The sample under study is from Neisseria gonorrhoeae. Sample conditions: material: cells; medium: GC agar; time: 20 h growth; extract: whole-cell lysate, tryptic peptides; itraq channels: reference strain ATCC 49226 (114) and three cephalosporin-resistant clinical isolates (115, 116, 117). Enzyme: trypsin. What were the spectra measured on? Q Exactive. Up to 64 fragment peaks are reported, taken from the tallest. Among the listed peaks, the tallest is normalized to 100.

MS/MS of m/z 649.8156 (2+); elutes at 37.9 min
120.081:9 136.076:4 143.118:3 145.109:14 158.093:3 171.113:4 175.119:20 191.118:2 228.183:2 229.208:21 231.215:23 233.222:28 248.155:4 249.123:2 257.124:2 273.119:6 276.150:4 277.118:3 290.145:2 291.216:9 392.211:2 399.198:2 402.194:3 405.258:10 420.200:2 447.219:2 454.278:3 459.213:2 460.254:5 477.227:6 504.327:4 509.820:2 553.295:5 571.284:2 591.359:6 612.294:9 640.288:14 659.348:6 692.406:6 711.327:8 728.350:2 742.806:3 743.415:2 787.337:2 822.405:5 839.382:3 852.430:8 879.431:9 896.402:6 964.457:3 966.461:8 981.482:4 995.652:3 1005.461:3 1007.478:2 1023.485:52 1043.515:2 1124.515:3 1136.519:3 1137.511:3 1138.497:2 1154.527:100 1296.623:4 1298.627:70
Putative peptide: (itraq4)-MGSGYAQGIDR (high)
Modified residues: an iTRAQ 4-plex tag on the N-terminus; Bond coverage: 10 of 10; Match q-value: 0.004; Measured neutral mass: 1297.617 Da; Peptide ends: one end was not made by the enzyme; Order not shown by the fragments: none
Explained peaks:
ion	m/z
y1	175.119
y2	290.145
y4	460.254
y6	659.348
y7	822.405
y8	879.431
y9	966.461
y10	1023.485
b1	276.150
b3	420.200
b4	477.227
b5	640.288
b6	711.327
b7	839.382
b8	896.402
b10	1124.515
y1-NH3	158.093
y2-NH3	273.119
y5-NH3	571.284
y10-H2O	1005.461
b3-H2O	402.194
b4-H2O	459.213
a1	248.155
a3	392.211
a5	612.294
prec	1298.627
AQG internal	257.124
Y immonium	136.076
whole tag	145.109